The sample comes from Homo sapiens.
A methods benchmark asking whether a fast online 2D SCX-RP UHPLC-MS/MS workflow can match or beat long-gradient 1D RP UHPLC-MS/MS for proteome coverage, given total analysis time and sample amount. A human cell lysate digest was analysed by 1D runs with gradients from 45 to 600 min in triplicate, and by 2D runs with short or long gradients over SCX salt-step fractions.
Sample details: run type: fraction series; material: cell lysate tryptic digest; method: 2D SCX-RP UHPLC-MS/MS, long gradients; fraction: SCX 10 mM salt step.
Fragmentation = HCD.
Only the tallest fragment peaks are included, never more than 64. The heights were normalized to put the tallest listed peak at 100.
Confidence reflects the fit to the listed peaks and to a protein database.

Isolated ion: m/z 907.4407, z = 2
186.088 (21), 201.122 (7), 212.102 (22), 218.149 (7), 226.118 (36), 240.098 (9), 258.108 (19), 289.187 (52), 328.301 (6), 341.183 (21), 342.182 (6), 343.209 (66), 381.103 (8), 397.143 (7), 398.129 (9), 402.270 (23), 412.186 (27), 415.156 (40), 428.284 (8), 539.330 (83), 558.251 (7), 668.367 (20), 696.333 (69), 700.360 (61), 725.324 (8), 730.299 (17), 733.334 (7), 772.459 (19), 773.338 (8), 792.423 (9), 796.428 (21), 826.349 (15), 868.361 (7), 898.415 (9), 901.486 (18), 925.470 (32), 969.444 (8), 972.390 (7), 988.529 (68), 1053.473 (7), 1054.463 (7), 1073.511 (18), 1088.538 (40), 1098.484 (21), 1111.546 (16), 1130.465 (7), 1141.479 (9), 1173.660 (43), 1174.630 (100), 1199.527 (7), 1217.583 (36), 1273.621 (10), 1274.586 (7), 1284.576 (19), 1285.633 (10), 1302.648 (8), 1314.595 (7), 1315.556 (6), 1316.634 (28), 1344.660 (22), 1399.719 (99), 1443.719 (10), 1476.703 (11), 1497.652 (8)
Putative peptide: ANNDPQWSEEQLIAAK
Confidence: high
Lower-ranked matches: none found
Explained intensity: 39%
From protein: Bifunctional phosphoribosylaminoimidazole carboxylase/phosphoribosylaminoimidazole succinocarboxamide synthetase (PAICS, P22234)
Location: 134-149
Protein's organism: Homo sapiens
Observed mass: 1812.867 Da
Stretches of unproven order: A1-N2, N3-D4, E10-L12, A15-K16
Ions assigned:
y10+: 1174.630
y12+: 1399.719
y9+: 988.529
y12++: 700.360
y3+: 289.187
b4+: 415.156
y4+: 402.270
b2+: 186.088
y7+: 772.459
y8+: 901.486
b7+: 826.349
y11-NH3+: 1285.633
b4-NH3+: 398.129
y11+: 1302.648
y2+: 218.149
y2-NH3+: 201.122
b4-H2O+: 397.143